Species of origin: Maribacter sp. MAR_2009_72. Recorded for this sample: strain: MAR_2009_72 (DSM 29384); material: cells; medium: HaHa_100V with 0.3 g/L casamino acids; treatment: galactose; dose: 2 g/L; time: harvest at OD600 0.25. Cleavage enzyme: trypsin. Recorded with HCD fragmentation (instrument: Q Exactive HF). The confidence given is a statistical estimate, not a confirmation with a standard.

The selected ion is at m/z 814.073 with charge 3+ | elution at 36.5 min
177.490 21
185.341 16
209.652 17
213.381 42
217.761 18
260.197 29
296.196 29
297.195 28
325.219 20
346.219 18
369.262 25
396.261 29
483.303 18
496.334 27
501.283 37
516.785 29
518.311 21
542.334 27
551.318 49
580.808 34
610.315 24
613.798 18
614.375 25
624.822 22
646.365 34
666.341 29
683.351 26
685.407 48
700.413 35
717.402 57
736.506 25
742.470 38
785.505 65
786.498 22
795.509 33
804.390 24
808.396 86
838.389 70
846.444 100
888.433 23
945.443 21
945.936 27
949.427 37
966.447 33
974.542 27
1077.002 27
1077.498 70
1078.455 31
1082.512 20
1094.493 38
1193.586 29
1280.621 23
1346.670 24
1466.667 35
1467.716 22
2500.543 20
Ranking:
1. RIVNYAEKGESVQQGDDSGFIK, 0.99
Modified residues: none
Elemental formula: C105H166N30O37
Intensity explained: 49%
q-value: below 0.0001
Explained peaks: y2 260.197, b3 369.262, b4 483.303, y5 551.318, b10²⁺ 580.808, b5 646.365, y6 666.341, b6 717.402, parent-NH3³⁺ 808.396, y8 838.389, b7 846.444, b17²⁺ 945.443, y9-NH3 949.427, y9 966.447, b8 974.542, y20-H2O²⁺ 1077.002, y10-NH3 1077.498, b20-NH3²⁺ 1082.512, y10 1094.493, y11 1193.586, y12 1280.621, y14 1466.667